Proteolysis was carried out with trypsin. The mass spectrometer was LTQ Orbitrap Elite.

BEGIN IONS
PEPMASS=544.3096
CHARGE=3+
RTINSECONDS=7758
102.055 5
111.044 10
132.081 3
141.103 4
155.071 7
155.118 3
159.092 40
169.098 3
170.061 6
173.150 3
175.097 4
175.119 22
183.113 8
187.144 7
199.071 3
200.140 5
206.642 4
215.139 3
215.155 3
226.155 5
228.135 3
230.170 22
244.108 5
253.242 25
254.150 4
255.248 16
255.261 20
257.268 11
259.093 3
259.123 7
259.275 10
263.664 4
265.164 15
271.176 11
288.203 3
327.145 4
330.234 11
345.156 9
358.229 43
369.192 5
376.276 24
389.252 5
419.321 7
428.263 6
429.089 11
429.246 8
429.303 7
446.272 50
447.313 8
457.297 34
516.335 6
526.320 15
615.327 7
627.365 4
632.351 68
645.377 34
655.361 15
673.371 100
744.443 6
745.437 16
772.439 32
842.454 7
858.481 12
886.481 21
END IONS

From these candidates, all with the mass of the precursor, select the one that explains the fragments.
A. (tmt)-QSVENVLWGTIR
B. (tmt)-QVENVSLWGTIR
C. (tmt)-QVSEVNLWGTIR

C
Compare the matched b and y ions: 9 for A, 9 for B and 11 for C.

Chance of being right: 99%
Marked peaks: b4 673.371; y5 632.351; y4 446.272; b1 358.229; immonium W 159.092; a4 645.377; b2 457.297; b5 772.439; y1 175.119; intact tag 230.170; b6 886.481; y6 745.437; b4-18 655.361; b3-18 526.320; a1 330.234; y2-17 271.176; WGT internal 345.156; y4-17 429.246; a2 429.303; y5-17 615.327; TI-28 internal 187.144; y7-17 842.454; a5 744.443; a3 516.335; y4-18 428.263; NL-28 internal 200.140; y3 389.252; immonium E 102.055; WG internal 244.108; WGT-18 internal 327.145; NL internal 228.135; y2 288.203; TI internal 215.139